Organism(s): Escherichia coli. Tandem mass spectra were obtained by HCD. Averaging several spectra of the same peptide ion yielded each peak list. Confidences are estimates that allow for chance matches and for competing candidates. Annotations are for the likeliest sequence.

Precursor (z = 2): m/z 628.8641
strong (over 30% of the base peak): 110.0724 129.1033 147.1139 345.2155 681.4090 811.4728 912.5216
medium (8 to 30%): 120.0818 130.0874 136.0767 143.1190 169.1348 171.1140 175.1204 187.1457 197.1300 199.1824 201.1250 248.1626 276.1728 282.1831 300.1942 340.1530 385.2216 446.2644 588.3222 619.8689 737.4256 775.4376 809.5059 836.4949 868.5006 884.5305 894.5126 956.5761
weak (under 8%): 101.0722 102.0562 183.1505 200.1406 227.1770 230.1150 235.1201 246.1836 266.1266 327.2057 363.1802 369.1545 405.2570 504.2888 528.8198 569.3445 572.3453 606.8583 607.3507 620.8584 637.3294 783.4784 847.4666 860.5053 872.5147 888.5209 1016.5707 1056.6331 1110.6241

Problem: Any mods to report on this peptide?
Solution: The answer is no.

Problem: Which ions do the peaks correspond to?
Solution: 147.1139 is y1, 248.1626 is y2, 345.2155 is y3, 446.2644 is y4, 872.5147 is y8, 385.2216 is b3, 569.3445 is b5, 811.4728 is b7, 912.5216 is b8, 1110.6241 is b10, 129.1033 is y1-H2O, 130.0874 is y1-NH3, 327.2057 is y3-H2O, 276.1728 is b5-H2O 2+, 894.5126 is b8-H2O, 783.4784 is a7, 884.5305 is a8, 619.8689 is precursor-H2O 2+, 102.0562 is immonium E

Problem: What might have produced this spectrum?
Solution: RLDLALETPTK
Confidence: 0.99

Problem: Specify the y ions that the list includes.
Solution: y1, y2, y3, y4 and y8.

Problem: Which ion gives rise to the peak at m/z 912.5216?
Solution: m/z 912.5216 corresponds to b8, i.e. the first 8 residues (RLDLALET), charge 1+.

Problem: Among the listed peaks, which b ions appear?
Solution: b3, b5, b7, b8 and b10.